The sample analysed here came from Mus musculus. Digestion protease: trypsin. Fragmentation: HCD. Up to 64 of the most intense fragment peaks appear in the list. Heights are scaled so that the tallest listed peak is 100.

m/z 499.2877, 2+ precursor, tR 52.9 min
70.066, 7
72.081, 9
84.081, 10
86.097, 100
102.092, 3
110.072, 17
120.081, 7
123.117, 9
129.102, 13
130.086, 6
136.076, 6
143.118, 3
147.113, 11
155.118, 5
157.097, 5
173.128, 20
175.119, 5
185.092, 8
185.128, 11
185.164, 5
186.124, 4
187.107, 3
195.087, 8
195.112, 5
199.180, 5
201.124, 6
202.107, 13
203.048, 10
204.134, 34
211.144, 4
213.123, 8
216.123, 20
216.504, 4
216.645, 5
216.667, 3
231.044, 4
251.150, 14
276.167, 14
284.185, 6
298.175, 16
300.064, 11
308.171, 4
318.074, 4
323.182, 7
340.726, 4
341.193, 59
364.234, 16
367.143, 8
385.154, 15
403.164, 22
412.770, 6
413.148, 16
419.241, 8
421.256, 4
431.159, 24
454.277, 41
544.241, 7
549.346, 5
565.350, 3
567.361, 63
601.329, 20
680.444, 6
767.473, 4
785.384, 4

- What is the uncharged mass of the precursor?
  From (m/z − 1.00728) × 2 we get 996.561 Da.

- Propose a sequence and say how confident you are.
  1. SPLVPLDTR | 0.95

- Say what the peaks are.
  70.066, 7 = imm. P
72.081, 9 = imm. V
84.081, 10 = ?
86.097, 100 = imm. L/I
102.092, 3 = ?
110.072, 17 = ?
120.081, 7 = ?
123.117, 9 = ?
129.102, 13 = ?
130.086, 6 = ?
136.076, 6 = ?
143.118, 3 = ?
147.113, 11 = ?
155.118, 5 = ?
157.097, 5 = a2
173.128, 20 = ?
175.119, 5 = y1
185.092, 8 = b2
185.128, 11 = ?
185.164, 5 = ?
186.124, 4 = ?
187.107, 3 = ?
195.087, 8 = ?
195.112, 5 = ?
199.180, 5 = ?
201.124, 6 = ?
202.107, 13 = ?
203.048, 10 = ?
204.134, 34 = ?
211.144, 4 = ?
213.123, 8 = ?
216.123, 20 = ?
216.504, 4 = ?
216.645, 5 = ?
216.667, 3 = ?
231.044, 4 = ?
251.150, 14 = ?
276.167, 14 = y2
284.185, 6 = ?
298.175, 16 = b3
300.064, 11 = ?
308.171, 4 = ?
318.074, 4 = ?
323.182, 7 = ?
340.726, 4 = ?
341.193, 59 = ?
364.234, 16 = ?
367.143, 8 = ?
385.154, 15 = ?
403.164, 22 = ?
412.770, 6 = ?
413.148, 16 = ?
419.241, 8 = ?
421.256, 4 = ?
431.159, 24 = ?
454.277, 41 = ?
544.241, 7 = ?
549.346, 5 = ?
565.350, 3 = ?
567.361, 63 = ?
601.329, 20 = y5
680.444, 6 = ?
767.473, 4 = ?
785.384, 4 = ?

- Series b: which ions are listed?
  b2 and b3.